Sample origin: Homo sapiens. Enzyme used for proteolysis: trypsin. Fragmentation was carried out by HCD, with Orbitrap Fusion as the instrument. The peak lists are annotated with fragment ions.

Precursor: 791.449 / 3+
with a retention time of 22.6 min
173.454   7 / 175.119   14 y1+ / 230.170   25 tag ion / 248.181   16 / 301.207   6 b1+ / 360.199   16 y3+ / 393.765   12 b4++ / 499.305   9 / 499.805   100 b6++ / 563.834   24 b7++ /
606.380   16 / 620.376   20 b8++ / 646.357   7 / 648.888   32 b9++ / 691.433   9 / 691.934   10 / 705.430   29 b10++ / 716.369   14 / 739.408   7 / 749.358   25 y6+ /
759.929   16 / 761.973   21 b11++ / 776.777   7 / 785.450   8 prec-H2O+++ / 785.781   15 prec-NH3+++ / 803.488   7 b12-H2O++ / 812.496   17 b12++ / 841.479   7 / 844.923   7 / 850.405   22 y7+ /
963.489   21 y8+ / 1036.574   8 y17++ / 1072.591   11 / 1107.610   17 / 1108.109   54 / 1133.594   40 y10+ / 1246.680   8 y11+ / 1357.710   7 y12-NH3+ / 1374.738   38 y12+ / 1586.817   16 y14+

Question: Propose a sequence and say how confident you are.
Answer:
1. (+229.16)-AGAK(+229.16)PDQIGIITPYEGQR	99%